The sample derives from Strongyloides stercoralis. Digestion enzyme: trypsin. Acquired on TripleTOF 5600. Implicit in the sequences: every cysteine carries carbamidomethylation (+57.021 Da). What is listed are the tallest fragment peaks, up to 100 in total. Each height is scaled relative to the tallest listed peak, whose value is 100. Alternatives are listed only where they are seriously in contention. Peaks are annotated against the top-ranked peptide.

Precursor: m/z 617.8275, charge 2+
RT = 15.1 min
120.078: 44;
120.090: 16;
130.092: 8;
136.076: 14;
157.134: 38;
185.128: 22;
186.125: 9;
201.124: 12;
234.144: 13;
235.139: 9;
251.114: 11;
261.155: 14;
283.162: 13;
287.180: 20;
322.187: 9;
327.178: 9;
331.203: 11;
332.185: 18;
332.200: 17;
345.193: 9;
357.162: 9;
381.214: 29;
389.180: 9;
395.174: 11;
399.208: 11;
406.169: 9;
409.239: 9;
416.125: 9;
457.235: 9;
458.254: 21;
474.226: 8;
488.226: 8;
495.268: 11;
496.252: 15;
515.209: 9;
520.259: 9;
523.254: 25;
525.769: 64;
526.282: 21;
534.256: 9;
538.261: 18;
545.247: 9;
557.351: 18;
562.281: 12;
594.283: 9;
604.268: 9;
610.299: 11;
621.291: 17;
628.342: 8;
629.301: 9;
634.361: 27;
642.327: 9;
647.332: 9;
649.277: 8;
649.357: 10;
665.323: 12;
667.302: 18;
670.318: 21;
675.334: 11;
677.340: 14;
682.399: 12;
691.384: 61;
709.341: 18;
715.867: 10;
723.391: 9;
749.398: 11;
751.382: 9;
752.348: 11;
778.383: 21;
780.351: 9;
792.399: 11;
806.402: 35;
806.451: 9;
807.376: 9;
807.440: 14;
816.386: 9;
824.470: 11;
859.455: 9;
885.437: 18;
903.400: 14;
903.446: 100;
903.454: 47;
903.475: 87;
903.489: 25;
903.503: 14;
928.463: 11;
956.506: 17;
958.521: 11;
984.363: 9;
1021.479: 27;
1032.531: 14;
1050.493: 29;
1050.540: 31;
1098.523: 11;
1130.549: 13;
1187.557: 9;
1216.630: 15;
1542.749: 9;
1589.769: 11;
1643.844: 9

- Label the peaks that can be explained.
  234.144 is y2 +SK, 381.214 is y3 +F, 634.361 is y6 +PGV, 691.384 is y7 +G, 806.402 is y8 +D, 903.454 is y9 +P, 1050.540 is y10 +F, 525.769 is y10++, 185.128 is b2 +AI, 332.200 is b3 +F, 885.437 is y9-H2O, 1032.531 is y10-H2O, 157.134 is a2, 523.254 is internal PDGPGV, 120.078 is immonium F

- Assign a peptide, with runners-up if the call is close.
    AIFPDGPGVFSK (confidence 99%)